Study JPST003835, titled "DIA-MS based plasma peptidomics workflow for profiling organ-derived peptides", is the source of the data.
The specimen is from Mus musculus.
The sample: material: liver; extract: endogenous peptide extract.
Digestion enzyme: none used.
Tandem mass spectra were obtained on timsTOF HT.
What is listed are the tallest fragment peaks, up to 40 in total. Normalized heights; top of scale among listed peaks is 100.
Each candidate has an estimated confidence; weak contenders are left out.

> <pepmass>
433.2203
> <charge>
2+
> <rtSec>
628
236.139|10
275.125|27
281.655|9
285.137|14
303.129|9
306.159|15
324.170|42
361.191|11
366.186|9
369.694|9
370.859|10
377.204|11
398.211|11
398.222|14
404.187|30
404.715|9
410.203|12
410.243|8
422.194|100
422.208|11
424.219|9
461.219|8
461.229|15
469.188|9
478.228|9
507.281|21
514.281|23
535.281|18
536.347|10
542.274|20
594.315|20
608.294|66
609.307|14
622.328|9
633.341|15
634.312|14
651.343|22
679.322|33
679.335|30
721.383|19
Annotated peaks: 324.170 = y3; 461.229 = y4; 608.294 = y5; 721.383 = y6; 361.191 = y6^2+; 404.715 = y7^2+; 542.274 = b5; 679.335 = b6; 306.159 = y3-18; 514.281 = a5; 651.343 = a6; 424.219 = prec-18^2+; 398.222 = LFH internal; 422.194 = FHH internal; 535.281 = LFHH internal
Candidates:
  GSLFHHPA	0.99
Chemical formula: C40H56N12O10 | Error: +2.1 ppm | Backbone bonds with an ion: 6 of 7 | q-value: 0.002 | Organism: Mus musculus